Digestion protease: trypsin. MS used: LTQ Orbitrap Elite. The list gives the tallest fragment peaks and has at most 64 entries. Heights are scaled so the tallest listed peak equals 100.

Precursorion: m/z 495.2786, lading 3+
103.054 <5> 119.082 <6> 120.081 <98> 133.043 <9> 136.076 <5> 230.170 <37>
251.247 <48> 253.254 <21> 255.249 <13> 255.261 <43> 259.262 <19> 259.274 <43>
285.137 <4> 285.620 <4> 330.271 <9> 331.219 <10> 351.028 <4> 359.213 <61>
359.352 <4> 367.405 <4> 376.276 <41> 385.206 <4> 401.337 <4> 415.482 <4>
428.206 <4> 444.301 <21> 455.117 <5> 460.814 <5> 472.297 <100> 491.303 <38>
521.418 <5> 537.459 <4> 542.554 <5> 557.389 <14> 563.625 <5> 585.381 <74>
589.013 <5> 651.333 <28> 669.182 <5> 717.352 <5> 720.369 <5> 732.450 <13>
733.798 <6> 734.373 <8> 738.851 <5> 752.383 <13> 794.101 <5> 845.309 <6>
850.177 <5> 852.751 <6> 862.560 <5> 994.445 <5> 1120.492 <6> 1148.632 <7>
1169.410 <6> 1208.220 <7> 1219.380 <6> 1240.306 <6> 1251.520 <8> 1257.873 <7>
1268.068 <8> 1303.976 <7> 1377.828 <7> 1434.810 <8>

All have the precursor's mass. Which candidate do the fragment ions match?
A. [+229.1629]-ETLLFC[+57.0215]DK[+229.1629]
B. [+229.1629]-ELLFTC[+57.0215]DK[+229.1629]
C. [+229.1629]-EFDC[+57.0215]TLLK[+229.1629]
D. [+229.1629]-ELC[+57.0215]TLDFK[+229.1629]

Candidate B: [+229.1629]-ELLFTC[+57.0215]DK[+229.1629]. b and y ions matched in the spectrum: 4 for A, 8 for B, 2 for C and 3 for D.

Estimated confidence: 0.99
Peak annotations: imm F (120.081) | imm C(cam) (133.043) | cleaved tag (230.170) | a(1) (331.219) | b(1) (359.213) | y(1) (376.276) | a(2) (444.301) | b(2) (472.297) | y(2) (491.303) | a(3) (557.389) | b(3) (585.381) | y(3) (651.333) | b(4) (732.450) | y(4)-H2O (734.373) | y(4) (752.383)